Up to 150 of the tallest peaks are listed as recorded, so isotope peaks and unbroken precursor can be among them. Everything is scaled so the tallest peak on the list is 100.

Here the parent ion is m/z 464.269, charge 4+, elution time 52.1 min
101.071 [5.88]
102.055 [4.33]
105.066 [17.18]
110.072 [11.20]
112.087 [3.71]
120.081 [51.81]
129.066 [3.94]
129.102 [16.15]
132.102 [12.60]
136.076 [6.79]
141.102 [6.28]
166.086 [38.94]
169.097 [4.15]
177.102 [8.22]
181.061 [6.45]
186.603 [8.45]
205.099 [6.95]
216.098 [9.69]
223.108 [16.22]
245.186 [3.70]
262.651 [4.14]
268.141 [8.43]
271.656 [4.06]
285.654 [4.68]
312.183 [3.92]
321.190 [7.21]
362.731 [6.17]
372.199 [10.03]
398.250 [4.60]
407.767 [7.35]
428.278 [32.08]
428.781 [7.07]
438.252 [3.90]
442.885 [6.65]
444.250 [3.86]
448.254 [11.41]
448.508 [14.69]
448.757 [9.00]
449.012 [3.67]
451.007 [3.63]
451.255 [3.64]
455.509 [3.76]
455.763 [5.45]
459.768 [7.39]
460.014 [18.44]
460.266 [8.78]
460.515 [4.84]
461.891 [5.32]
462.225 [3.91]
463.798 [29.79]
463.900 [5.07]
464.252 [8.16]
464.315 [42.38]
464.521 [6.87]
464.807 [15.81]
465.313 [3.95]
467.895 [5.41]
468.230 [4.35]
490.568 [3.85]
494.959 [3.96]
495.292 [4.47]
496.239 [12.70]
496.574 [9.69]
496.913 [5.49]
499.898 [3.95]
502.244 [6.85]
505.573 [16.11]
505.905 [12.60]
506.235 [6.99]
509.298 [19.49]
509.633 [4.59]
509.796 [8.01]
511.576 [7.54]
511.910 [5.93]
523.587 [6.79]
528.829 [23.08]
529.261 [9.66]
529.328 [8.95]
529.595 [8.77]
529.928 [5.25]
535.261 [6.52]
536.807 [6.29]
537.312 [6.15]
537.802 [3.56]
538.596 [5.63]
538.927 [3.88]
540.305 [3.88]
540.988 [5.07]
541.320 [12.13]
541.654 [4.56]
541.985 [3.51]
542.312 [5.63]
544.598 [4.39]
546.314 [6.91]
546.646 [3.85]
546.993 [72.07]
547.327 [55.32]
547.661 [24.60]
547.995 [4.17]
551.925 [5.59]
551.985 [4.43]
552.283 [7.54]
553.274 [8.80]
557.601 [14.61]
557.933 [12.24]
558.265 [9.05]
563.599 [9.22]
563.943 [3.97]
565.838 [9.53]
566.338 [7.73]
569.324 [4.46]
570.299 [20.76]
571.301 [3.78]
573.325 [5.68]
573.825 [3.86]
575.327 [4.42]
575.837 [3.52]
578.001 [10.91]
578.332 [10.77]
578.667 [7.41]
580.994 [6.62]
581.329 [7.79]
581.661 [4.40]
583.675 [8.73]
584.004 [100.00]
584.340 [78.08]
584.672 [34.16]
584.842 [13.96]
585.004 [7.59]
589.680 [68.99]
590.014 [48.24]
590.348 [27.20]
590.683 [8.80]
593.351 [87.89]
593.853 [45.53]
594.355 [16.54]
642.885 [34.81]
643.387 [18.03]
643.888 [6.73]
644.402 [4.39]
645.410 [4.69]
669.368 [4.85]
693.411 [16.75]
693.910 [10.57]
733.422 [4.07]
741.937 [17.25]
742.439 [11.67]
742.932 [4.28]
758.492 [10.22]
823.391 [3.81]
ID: SQRPTVEELRERKIL
Reliability: very high, 99%
Alternative assignments: none in contention
Modifications: none
Molecular formula: C79H140N26O25
Calculated monoisotopic mass: 1853.0483 Da
Cleavages seen: 10 of 14
Source protein: Phosphatase and actin regulator 1 (PHACTR1, Q9C0D0)
Position in protein: 505-519
Observed mass: 1853.047 Da
Order taken from the database: E8-L9, R10-K13
Explained peaks:
101.071: immonium Q
102.055: immonium E
112.087: immonium R-NH3
132.102: y1
186.603: b3++
216.098: b2
245.186: y2
285.654: b5++
372.199: b3
407.767: y6++
459.768: parent-H2O++++
460.014: parent-NH3++++
460.266: parent-NH3++++ isotope
460.515: parent-NH3++++ 2nd isotope
494.959: y12+++
495.292: y12+++ isotope
528.829: y8++
529.328: y8++ isotope
546.993: y13+++
547.327: y13+++ isotope
547.661: y13+++ 2nd isotope
547.995: y13+++ 3rd isotope
553.274: b5-NH3
570.299: b5
571.301: b5 isotope
589.680: y14+++
590.014: y14+++ isotope
590.348: y14+++ 2nd isotope
590.683: y14+++ 3rd isotope
593.351: y9++
593.853: y9++ isotope
594.355: y9++ 2nd isotope
642.885: y10++
643.387: y10++ isotope
643.888: y10++ 2nd isotope
669.368: b6
693.411: y11++
693.910: y11++ isotope
733.422: y12-NH3++
741.937: y12++
742.439: y12++ isotope

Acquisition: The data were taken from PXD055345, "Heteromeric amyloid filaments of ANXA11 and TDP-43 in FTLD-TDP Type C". The sample was sourced from Homo sapiens. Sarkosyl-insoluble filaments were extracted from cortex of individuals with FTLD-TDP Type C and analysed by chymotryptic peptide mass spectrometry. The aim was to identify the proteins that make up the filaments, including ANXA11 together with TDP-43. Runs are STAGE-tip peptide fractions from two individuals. The sample: material: prefrontal cortex, sarkosyl-insoluble filament extract; clinical group: FTLD-TDP type C; extract: sarkosyl-insoluble, chymotrypsin digest; fraction: 4. Digest: chymotrypsin. The instrument was Q Exactive Plus, and the fragmentation method was HCD.